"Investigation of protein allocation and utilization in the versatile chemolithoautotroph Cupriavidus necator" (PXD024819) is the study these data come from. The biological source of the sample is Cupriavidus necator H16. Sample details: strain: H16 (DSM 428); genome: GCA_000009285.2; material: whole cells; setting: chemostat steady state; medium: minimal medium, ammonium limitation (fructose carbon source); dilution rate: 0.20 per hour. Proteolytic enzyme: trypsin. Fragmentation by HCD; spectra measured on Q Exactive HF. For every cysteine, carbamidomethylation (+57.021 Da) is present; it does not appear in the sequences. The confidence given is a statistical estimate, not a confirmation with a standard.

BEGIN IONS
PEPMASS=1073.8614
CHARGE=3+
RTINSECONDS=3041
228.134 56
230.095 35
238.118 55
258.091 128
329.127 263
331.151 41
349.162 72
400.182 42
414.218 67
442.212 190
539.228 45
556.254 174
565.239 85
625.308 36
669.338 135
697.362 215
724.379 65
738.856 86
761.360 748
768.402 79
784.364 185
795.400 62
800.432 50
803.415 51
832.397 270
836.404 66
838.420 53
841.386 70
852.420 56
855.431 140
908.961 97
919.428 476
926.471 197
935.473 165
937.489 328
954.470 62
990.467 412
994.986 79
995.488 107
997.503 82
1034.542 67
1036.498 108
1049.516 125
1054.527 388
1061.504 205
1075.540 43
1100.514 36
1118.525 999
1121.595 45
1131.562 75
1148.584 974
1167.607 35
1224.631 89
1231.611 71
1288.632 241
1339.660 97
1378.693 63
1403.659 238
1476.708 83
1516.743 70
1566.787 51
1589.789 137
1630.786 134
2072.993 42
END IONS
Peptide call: NPHPNYLVGGVPCAINLDGIGAASAPVNM(ox)ER
How sure: firm
PTMs: oxidation on M29
Error: +0.7 ppm
Explained intensity: 87%
Cleavages seen: 18 of 30
Species: Cupriavidus necator
Precursor neutral mass: 3218.562 Da
Interpreted peaks: 565.239 y4 | 761.360 y6 | 832.397 y7 | 919.428 y8 | 990.467 y9 | 1061.504 y10 | 1118.525 y11 | 1231.611 y12 | 1288.632 y13 | 1403.659 y14 | 1516.743 y15 | 1630.786 y16 | 1036.498 y20^2 | 349.162 b3 | 836.404 b7 | 935.473 b8 | 1049.516 b10 | 1148.584 b11 | 1476.708 b14 | 738.856 b14^2 | 1589.789 b15 | 795.400 b15^2 | 852.420 b16^2 | 908.961 b17^2 | 994.986 b19^2 | 697.362 y6-CH4SO | 768.402 y7-CH4SO | 855.431 y8-CH4SO | 926.471 y9-CH4SO | 997.503 y10-CH4SO | 1054.527 y11-CH4SO | 1100.514 y11-H2O | 1167.607 y12-CH4SO | 1224.631 y13-CH4SO | 1339.660 y14-CH4SO | 1566.787 y16-CH4SO | 331.151 b3-H2O | 1131.562 b11-NH3 | 228.134 int. IN | 230.095 int. PC-CO | 258.091 int. PC | 329.127 int. PCA | 400.182 int. NLDG | 442.212 int. PCAI | 556.254 int. PCAIN | 669.338 int. PCAINL | 995.488 b19^2 M+1